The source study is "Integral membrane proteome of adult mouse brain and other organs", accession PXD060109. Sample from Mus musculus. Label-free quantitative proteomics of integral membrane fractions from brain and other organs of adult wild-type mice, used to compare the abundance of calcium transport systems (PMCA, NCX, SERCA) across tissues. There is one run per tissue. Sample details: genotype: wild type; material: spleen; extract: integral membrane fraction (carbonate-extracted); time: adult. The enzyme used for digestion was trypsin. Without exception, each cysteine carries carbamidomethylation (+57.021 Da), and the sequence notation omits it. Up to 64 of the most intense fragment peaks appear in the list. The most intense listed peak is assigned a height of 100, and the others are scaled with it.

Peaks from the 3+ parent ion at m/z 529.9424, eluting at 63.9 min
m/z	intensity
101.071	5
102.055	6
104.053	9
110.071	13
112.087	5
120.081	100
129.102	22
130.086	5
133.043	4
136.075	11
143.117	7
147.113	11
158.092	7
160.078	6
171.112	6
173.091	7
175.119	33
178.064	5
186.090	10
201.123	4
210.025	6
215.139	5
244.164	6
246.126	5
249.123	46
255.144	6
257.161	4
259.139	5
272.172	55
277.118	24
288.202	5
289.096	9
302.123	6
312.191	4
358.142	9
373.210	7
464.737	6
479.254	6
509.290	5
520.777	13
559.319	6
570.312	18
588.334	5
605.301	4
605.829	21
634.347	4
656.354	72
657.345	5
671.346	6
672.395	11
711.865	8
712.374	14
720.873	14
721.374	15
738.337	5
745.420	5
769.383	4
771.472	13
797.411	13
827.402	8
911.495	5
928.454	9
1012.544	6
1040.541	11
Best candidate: FETAVSRPGLEEPR, 0.99
Modifications: none
Calculated mass: 1586.8053 Da
Precursor error: +0.1 ppm
Backbone bonds with an ion: 8 of 13
From protein: H-2 class I histocompatibility antigen, D-B alpha chain (H2-D1, P01899)
Species: Mus musculus
Precursor neutral mass: 1586.805 Da
Specificity: one end was not made by the enzyme
Residues whose order the peaks leave open: S6-R7, P8-E12
Identified fragments: y(1) (175.119); y(2) (272.172); y(7) (797.411); y(9) (1040.541); y(9) 2+ (520.777); y(10) 2+ (570.312); y(11) 2+ (605.829); y(12) 2+ (656.354); y(13) 2+ (720.873); b(2) (277.118); y(1)-NH3 (158.092); y(2)-NH3 (255.144); y(13)-H2O 2+ (711.865); b(9)-NH3 (928.454); a(2) (249.123); internal AV-CO (143.117); internal AV (171.112); internal TA (173.091); imm E (102.055); imm R-NH3 (112.087); imm F (120.081); y(13) 2+ M+1 (721.374)